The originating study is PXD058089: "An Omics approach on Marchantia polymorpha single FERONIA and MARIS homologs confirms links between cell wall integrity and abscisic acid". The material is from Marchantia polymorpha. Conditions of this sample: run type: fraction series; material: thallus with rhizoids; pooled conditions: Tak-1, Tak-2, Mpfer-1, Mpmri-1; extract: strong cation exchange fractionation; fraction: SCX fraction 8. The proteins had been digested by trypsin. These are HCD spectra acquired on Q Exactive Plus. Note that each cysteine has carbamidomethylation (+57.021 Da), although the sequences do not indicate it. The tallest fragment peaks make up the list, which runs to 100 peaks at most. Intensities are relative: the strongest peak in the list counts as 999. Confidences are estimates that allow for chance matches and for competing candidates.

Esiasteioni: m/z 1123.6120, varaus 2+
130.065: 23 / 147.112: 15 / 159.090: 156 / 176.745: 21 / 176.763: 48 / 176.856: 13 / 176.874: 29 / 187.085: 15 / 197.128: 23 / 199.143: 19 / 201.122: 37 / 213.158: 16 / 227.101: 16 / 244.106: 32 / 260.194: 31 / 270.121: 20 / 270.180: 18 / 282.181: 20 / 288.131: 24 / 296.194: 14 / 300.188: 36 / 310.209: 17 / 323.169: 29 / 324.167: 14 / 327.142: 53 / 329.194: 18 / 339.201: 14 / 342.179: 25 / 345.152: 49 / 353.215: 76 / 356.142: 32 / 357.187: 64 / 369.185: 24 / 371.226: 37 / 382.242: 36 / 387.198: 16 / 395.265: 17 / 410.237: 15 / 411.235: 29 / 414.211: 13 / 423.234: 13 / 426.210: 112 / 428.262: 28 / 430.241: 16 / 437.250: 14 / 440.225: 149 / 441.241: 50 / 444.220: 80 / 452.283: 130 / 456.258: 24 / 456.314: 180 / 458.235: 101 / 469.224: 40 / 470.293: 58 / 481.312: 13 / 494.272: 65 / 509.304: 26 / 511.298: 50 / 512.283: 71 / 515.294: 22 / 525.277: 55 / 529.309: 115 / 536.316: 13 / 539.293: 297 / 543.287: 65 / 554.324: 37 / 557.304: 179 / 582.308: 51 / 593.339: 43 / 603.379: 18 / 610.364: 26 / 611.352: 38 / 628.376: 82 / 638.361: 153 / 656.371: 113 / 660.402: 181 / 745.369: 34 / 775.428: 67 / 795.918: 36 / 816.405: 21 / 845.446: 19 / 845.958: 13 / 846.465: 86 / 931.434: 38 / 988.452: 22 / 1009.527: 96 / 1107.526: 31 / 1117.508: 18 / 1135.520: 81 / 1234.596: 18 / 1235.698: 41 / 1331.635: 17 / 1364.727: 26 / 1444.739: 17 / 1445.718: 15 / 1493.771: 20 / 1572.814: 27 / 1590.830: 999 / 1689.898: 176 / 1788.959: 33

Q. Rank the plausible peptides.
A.
1) LGWTVVPEELLYADGFPVIK	confident, 99%

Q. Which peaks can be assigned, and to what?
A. 1590.830 is y14+, 539.293 is b5-H2O+, 660.402 is y6+, 456.314 is y4+, 557.304 is b5+, 1689.898 is y15+, 159.090 is Imm-W, 638.361 is b6-H2O+, 440.225 is b4-H2O+, 529.309 is a5+, 656.371 is b6+, 458.235 is b4+, 1009.527 is y9+, 846.465 is y8+, 628.376 is a6+, 444.220 is internal-GWTV, 775.428 is y7+, 357.187 is b3+, 327.142 is internal-GWT-H2O, 582.308 is internal-PEELL, 345.152 is internal-GWT, 1235.698 is y11+, 469.224 is internal-PEEL, 201.122 is internal-TV, 795.918 is y14++, 300.188 is internal-TVV, 745.369 is internal-PEELLY, 1788.959 is y16+, 244.106 is internal-GW, 356.142 is internal-PEE, 260.194 is y2+, 1572.814 is y14-H2O+, 1364.727 is y12+, 288.131 is internal-WT, 197.128 is internal-VP, 1493.771 is y13+, 270.121 is internal-WT-H2O, 282.181 is internal-TVV-H2O, 845.446 is y15++, 199.143 is internal-VV, 603.379 is y5+, 329.194 is a3+, 310.209 is internal-PVI, 430.241 is a4+, 227.101 is internal-PE, 387.198 is internal-WTV, 213.158 is internal-VI, 147.112 is y1+, 296.194 is internal-VVP

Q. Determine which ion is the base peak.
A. The peak at m/z 1590.830 is assigned to y14+, which represents the last 14 residues (PEELLYADGFPVIK), charge 1+.

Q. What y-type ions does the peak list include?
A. y1, y2, y4, y5, y6, y7, y8, y9, y11, y12, y13, y14, y15 and y16.

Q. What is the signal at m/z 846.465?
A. Peak m/z 846.465 -> y8+: the last 8 residues (ADGFPVIK), charge 1+.